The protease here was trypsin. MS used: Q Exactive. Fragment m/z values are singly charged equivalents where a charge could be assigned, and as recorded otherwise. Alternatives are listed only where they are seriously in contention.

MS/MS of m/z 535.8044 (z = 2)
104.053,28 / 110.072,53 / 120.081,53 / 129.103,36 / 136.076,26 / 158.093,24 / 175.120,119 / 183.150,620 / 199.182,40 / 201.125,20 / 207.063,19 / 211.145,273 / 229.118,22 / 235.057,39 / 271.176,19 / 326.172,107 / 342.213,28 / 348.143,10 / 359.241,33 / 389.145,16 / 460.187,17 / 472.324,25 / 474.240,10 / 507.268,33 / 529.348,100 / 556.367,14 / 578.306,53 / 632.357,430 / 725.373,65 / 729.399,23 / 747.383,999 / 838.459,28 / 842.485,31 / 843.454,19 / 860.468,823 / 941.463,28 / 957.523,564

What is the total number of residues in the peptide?
Residues: 10.

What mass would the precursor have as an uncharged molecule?
Take the m/z, subtract 1.00728, multiply what remains by 2, and you get 1069.594 Da.

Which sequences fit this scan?
LPLDCGLALR (confident, 99%)

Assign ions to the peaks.
y1-NH3 at 158.093 | y1 at 175.120 | a2 at 183.150 | int LD-CO at 201.125 | b2 at 211.145 | int LD at 229.118 | y2-NH3 at 271.176 | int PLD at 326.172 | y3-NH3 at 342.213 | y3 at 359.241 | y4 at 472.324 | y5 at 529.348 | y6 at 632.357 | y7 at 747.383 | y8 at 860.468 | y9 at 957.523

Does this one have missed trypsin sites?
Missed sites: 0.

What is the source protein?
Testis-specific Y-encoded-like protein 5 (TSPYL5, Q86VY4), residues 81 to 90.

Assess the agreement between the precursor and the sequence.
Theory gives m/z 535.8050; the error is then -1.1 ppm.